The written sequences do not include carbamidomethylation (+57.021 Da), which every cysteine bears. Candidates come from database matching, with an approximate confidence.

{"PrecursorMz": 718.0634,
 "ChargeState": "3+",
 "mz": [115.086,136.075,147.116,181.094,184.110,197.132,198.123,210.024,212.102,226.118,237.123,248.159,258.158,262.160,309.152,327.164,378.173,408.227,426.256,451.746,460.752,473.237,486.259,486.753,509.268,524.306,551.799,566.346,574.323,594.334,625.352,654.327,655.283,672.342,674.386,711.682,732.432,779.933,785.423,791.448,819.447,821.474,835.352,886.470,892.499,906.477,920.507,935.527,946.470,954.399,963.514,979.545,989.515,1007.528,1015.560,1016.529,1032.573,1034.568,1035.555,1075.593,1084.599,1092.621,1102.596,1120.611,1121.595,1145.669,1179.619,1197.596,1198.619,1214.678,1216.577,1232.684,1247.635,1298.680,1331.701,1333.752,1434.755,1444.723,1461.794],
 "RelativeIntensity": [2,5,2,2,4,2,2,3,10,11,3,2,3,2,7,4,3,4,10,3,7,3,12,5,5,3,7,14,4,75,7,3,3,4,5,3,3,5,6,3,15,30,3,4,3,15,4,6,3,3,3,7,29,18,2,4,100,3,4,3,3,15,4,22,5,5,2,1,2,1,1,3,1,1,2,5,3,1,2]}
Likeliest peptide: RTPAPAPQTSLPNPVTYLTK, probability 0.99
PTMs: none
Calculated monoisotopic mass: 2151.1688 Da
Error: -0.2 ppm
Intensity explained: 71%
Order not shown by the fragments: R1-T2, P3-A6, P14-V15, Y17-L18, T19-K20
Peak assignments:
imm(Y)	136.08
internal-PQ-CO	198.12
internal-PN	212.10
internal-PQ	226.12
y2	248.16
b2	258.16
internal-PQT	327.16
internal-PNPV	408.23
b9-H2O++	451.75
b9++	460.75
internal-PNPVT	509.27
y4	524.31
b11-H2O++	551.80
internal-PVTYL	574.32
b6	594.33
y5	625.35
y14++	779.93
a8	791.45
b8	819.45
y7	821.47
a9	892.50
b9	920.51
y8	935.53
b10-H2O	989.52
b10	1007.53
y9-NH3	1015.56
y9	1032.57
a11	1092.62
b11-H2O	1102.60
b11	1120.61
y10	1145.67
y11-H2O	1214.68
y11	1232.68
b13	1331.70
y12	1333.75
y13	1461.79

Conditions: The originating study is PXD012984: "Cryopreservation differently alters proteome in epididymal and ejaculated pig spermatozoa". This sample is of Sus scrofa domesticus origin. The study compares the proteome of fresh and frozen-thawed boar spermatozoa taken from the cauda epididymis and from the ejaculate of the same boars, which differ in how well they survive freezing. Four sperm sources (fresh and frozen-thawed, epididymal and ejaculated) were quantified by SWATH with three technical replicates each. Recorded for this sample: material: spermatozoa. Digestion: trypsin. Note that the instrument was TripleTOF 5600.